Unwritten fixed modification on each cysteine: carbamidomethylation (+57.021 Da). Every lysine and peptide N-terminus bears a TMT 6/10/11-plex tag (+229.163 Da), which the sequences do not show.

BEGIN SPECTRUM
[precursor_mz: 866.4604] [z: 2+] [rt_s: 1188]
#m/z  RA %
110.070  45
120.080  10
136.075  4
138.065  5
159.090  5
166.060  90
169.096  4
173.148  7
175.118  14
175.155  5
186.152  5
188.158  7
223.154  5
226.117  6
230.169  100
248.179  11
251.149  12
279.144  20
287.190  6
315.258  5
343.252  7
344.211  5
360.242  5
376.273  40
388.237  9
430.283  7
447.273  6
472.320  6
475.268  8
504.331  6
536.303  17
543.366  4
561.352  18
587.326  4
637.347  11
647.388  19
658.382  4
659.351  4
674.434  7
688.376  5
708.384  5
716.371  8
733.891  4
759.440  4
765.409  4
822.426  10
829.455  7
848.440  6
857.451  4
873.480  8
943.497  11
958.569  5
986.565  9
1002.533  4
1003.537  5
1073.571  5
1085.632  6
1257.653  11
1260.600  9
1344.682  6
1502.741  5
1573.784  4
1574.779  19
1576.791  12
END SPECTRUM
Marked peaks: 175.12: y(1), 472.32: y(4), 658.38: y(6), 1073.57: y(10), 1257.65: y(12), 1344.68: y(13), 287.19: b(1), 388.24: b(2), 475.27: b(3), 659.35: b(5), 716.37: b(6), 829.46: b(7), 943.50: b(8), 1260.60: b(11), 360.24: a(2), 447.27: a(3), 688.38: a(6), 857.45: precursor-H2O 2+, 230.17: whole tag
Putative peptide: GTSPSGLNMGELIAR - firm
Modifications: only the fixed ones | Intensity explained: 31% | Bond coverage: 10 of 14 | Cleavage: one end was not made by the enzyme | Stretches of unproven order: P4-S5, G10-E11, L12-A14

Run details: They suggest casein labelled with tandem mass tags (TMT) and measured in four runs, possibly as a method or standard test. The protein sample was treated with trypsin for digestion. Fragmentation | HCD.